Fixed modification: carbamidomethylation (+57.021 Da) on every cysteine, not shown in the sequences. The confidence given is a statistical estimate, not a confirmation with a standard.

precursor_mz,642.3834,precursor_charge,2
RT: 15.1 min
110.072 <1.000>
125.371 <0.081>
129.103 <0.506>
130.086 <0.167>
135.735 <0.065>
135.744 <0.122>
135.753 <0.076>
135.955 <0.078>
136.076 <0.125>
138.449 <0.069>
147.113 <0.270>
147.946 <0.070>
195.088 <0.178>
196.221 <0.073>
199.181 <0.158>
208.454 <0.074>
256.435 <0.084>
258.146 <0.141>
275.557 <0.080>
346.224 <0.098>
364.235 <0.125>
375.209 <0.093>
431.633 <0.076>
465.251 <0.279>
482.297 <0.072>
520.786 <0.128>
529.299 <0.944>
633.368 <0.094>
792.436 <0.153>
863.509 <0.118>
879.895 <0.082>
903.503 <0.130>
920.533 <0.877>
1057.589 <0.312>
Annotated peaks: 147.113 -> y1, 863.509 -> y7, 920.533 -> y8, 1057.589 -> y9, 529.299 -> y9++, 364.235 -> b3, 129.103 -> y1-H2O, 130.086 -> y1-NH3, 258.146 -> y2-NH3, 903.503 -> y8-NH3, 520.786 -> y9-NH3++, 346.224 -> b3-H2O, 199.181 -> a2, 195.088 -> int(HG), 110.072 -> H immonium, 136.076 -> Y immonium
Putative IDs: {"LIHGGVRYLQK": 0.90}
Mods: none | Calculated monoisotopic mass: 1282.7510 Da | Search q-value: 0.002 | From protein: Glycerol-3-phosphate dehydrogenase, mitochondrial (Gpd2, Q64521) | Measured neutral mass: 1282.752 Da

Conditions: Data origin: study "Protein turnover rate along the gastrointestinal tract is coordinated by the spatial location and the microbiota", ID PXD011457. Sample source (organism): Mus musculus. Sample details: fraction: SAX fraction pH 3. Proteolysis: trypsin. Fragmentation was done with HCD.